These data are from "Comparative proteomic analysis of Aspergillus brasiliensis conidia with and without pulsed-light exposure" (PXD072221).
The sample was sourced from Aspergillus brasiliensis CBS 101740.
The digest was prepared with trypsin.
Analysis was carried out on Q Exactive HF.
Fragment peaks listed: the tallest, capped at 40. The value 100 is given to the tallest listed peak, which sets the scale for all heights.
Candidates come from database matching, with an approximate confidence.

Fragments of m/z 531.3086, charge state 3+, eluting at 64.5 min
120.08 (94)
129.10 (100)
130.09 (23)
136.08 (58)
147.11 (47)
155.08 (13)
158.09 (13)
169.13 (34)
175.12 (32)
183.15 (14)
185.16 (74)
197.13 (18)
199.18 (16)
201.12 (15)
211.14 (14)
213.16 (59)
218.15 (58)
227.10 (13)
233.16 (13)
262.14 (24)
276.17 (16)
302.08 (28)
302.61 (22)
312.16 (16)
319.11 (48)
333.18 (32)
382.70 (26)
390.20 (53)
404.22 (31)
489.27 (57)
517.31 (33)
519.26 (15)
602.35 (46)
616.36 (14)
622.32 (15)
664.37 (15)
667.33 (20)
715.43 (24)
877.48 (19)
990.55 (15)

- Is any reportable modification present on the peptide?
  None.

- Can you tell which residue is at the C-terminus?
  It is lysine (K).

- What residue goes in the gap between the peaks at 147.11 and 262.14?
  The gap comes to 115.03. The residue that fits is aspartate (D), residue mass 115.03.

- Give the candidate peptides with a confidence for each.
    FKVYEPLLIVGADK: almost certain

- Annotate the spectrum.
  147.11	y1
262.14	y2
333.18	y3
390.20	y4
489.27	y5
602.35	y6
715.43	y7
276.17	b2
667.33	b5
382.70	b6²⁺
877.48	b7
990.55	b8
129.10	y1-H2O
130.09	y1-NH3
183.15	internal PL-CO
185.16	internal IV-CO
211.14	internal PL
213.16	internal IV
227.10	internal EP
120.08	immonium F
136.08	immonium Y

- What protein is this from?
  40S ribosomal protein S16 (ASPBRDRAFT_144840, A0A1L9UX61), residues 46 to 59.

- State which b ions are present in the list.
  b2, b5, b6, b7 and b8.